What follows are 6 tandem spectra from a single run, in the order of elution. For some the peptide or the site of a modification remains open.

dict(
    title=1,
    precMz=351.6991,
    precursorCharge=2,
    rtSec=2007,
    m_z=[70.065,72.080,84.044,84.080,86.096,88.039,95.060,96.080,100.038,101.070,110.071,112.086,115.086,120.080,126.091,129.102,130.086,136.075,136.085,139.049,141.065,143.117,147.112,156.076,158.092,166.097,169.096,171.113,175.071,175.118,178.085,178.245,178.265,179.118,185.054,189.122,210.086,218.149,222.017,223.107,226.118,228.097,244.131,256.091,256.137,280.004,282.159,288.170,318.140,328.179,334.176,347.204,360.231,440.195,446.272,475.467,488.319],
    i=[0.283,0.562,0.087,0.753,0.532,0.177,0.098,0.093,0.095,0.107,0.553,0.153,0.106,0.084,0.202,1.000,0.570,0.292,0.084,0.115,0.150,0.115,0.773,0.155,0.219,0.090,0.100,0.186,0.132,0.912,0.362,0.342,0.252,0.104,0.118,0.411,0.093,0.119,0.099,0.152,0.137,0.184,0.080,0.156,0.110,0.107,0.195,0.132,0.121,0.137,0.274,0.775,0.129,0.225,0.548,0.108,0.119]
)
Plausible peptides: unassigned

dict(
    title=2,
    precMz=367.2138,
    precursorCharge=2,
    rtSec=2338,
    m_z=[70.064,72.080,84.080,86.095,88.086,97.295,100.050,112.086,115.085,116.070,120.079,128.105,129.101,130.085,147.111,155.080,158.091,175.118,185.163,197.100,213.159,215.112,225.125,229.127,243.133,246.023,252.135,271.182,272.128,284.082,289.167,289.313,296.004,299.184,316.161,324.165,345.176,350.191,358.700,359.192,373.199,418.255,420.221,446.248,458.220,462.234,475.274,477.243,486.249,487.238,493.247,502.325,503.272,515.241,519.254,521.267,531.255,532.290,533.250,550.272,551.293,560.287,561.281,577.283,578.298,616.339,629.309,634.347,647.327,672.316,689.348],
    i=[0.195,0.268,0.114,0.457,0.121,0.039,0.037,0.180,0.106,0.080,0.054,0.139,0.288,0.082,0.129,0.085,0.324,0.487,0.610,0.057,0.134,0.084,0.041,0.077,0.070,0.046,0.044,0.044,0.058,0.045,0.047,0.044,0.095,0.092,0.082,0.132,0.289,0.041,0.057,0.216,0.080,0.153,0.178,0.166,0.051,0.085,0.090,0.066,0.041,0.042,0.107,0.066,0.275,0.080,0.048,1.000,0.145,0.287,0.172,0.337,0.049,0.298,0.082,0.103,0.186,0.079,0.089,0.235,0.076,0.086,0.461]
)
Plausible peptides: no reliable match

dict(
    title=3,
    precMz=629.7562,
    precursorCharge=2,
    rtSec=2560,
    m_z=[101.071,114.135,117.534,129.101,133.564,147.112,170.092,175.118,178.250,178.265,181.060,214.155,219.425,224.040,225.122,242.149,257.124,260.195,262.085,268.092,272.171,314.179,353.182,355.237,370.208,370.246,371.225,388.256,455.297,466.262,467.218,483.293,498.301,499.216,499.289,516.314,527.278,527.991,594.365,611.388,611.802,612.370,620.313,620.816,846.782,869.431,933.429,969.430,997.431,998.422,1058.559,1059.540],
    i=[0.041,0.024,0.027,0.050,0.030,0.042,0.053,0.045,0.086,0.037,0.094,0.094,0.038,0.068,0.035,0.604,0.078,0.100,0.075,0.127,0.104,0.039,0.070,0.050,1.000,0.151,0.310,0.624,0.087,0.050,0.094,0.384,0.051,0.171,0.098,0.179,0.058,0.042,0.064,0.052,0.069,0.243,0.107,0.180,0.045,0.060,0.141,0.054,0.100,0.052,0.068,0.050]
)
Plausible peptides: no reliable match

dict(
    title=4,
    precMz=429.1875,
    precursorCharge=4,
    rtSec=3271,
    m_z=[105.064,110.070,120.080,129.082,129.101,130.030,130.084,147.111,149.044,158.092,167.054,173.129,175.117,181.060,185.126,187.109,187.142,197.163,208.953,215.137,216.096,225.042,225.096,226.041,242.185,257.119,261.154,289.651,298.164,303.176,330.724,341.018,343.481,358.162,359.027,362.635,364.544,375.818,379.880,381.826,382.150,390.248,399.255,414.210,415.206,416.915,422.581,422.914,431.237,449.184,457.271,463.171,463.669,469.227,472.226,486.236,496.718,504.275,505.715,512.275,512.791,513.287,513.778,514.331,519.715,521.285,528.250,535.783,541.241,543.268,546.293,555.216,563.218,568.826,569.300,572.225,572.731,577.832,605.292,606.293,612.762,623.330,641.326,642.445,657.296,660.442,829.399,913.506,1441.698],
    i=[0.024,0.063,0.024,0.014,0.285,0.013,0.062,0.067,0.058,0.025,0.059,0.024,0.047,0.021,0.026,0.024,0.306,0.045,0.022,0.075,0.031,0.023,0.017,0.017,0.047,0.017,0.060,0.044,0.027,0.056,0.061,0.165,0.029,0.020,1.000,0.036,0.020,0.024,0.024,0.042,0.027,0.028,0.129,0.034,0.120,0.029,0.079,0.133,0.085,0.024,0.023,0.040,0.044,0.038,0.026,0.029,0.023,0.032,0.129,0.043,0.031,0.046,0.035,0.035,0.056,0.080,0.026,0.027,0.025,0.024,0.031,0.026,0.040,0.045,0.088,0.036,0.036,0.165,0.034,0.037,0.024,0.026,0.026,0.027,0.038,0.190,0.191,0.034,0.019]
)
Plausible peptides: unidentified

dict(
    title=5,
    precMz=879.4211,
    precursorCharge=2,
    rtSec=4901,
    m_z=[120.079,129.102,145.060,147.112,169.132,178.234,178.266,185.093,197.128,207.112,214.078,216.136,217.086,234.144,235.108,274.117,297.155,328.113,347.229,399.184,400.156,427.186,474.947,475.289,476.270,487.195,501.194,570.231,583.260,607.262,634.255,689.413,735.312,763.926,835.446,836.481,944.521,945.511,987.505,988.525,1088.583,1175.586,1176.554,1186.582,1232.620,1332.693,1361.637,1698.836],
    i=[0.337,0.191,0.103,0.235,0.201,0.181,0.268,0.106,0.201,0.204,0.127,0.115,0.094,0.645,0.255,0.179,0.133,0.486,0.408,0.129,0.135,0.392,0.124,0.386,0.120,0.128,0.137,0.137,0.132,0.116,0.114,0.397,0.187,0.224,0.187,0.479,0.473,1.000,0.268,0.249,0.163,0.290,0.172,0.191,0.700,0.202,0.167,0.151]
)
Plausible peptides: no reliable match

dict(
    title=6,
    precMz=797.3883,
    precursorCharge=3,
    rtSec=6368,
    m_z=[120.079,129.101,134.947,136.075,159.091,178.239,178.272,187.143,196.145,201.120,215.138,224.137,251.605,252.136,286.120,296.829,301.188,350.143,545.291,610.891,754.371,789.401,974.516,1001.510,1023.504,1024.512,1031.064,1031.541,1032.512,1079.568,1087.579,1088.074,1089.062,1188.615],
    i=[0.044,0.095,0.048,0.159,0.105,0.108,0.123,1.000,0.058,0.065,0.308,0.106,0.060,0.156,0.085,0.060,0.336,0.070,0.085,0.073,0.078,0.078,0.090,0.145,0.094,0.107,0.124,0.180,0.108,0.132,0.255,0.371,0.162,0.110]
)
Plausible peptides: unknown

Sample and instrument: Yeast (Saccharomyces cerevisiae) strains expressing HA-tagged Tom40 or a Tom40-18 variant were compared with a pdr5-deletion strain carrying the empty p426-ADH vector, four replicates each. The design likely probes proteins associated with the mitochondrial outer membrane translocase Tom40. Recorded for this sample: organism: Saccharomyces cerevisiae. The protein sample was treated with trypsin for digestion. Fragmentation | HCD.